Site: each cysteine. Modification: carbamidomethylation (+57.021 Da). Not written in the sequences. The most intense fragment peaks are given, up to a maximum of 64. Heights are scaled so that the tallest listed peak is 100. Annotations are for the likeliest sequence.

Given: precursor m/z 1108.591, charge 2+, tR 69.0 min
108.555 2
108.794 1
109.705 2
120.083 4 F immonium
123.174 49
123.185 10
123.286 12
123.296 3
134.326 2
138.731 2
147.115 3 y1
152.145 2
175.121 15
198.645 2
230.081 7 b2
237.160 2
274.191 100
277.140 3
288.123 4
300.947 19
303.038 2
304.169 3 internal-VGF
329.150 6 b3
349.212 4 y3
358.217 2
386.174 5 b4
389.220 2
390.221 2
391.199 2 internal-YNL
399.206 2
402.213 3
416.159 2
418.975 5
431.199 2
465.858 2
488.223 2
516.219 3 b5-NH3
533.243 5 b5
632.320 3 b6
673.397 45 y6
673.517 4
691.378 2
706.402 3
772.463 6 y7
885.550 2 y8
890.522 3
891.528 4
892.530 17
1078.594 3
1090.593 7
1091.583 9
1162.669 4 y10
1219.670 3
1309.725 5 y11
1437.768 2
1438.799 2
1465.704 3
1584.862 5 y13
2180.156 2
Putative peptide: NDVGFVFQFYNLVPNLTTK, secure, 99%
Mods: none | Calculated mass: 2215.1314 Da | Cleavages seen: 12 of 18 | Organism: Carnobacterium maltaromaticum | Residues the ladder does not order: N1-D2, F7-Q8, Y10-N11, P14-L16

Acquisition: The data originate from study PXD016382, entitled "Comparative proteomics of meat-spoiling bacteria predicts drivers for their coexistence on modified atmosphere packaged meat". Sample conditions: material: bacterial cells; medium: meat simulation medium; time: exponential growth phase. Peptides were generated by digestion with trypsin. Fragmentation was carried out by HCD, with Q Exactive HF-X as the instrument.